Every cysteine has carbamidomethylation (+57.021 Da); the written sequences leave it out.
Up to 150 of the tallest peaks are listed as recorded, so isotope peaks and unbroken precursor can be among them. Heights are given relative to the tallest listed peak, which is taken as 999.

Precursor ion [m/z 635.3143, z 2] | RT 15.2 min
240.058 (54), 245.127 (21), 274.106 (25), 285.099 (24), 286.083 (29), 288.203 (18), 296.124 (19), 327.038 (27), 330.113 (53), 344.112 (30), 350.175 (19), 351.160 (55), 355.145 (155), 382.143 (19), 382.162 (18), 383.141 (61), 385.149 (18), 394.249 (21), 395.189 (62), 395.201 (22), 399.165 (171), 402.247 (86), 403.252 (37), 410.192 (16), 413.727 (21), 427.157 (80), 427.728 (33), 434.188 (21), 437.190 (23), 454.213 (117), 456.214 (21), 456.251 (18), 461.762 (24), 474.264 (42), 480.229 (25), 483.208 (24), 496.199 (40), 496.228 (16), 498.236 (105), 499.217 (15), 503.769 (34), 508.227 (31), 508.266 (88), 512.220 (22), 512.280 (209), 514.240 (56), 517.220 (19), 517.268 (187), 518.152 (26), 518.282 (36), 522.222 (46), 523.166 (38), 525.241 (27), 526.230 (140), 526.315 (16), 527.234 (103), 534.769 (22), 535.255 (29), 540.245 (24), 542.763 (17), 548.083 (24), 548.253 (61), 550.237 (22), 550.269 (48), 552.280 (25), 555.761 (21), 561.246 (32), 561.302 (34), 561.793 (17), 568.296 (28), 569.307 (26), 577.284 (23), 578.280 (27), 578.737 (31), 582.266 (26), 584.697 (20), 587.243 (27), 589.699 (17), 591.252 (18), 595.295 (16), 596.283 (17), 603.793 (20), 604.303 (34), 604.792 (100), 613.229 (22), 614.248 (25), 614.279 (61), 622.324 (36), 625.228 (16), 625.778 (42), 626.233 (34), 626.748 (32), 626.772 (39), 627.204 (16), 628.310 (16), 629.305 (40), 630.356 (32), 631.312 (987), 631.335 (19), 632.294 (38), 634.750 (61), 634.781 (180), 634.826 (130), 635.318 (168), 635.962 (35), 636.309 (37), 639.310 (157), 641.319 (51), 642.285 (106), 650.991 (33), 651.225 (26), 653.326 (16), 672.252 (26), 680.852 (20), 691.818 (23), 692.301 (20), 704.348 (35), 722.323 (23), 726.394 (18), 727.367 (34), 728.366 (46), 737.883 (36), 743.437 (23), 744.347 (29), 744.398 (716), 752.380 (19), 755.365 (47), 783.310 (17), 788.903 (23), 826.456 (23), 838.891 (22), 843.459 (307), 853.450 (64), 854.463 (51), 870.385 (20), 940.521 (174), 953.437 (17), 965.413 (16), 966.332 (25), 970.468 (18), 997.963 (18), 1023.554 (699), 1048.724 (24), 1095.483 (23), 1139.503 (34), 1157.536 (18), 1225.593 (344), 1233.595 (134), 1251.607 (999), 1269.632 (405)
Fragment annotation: 288.203 = y2 +LR; 402.247 = y3 +N; 517.268 = y4 +D; 631.312 = y5 +N; 744.398 = y6 +L; 843.459 = y7 +V; 940.521 = y8 +P; 330.113 = b3 +MN(-nh3)T; 427.157 = b4 +P; 526.230 = b5 +V; 639.310 = b6 +L; 614.279 = y5-17; 726.394 = y6-18; 727.367 = y6-17; 826.456 = y7-17; 413.727 = y7-17^2; 461.762 = y8-18^2; 1023.554 = y9-18; 512.280 = y9-18^2; 508.227 = b5-18; 965.413 = b9-17; 399.165 = a4; 498.236 = a5; 296.124 = internal N(-nh3)TP; 395.189 = internal N(-nh3)TPV; 653.326 = internal PVLNDN; 403.252 = y3 M+1; 527.234 = b5 M+1
Candidates, best first:
1. MN(-nh3)TPVLNDNLR | moderate, 70%

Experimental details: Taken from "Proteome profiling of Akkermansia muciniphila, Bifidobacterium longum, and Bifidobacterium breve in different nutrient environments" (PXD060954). Source organism: Akkermansia muciniphila ATCC BAA-835. Sample conditions: strain: ATCC BAA-835; treatment: monoculture; medium: BHI base medium; material: cell pellet; time: 24 h. Enzymatic digestion was performed using trypsin. The instrument in this experiment was timsTOF Pro.